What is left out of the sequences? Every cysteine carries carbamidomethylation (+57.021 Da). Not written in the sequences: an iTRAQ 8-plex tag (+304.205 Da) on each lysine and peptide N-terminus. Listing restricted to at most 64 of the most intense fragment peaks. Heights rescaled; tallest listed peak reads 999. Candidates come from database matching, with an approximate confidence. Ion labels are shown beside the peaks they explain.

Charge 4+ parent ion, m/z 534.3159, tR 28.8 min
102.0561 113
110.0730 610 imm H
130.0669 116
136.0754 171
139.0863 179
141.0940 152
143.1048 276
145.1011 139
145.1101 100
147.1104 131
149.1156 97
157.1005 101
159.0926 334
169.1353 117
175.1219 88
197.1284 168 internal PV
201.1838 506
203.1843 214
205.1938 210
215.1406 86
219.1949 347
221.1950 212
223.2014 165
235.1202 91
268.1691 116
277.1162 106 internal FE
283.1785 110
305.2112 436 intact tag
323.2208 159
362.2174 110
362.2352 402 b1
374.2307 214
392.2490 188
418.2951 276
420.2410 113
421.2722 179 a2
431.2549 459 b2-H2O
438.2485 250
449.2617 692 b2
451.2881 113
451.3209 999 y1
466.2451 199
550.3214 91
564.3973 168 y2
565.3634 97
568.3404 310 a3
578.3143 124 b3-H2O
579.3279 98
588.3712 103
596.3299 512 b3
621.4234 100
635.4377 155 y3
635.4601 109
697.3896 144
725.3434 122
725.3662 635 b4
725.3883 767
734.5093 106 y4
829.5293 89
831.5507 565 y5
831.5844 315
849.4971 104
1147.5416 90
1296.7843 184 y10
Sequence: GSFEIGGTIHPVAIK (confident, 99%)
Chemical formula: C84[13C]14H160N24[15N]2O26
Monoisotopic mass: 2133.2407 Da
Mass error: -2.9 ppm
Intensity explained: 46%
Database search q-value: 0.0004
Protein's organism: Felis catus
Order not shown by the fragments: G6-H10

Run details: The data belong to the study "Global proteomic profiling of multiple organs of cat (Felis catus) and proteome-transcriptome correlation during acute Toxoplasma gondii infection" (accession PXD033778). The biological source of the sample is Felis catus. Conditions of this sample: time: 7 days post-infection. Cleavage enzyme: trypsin. Instrument = TripleTOF 5600.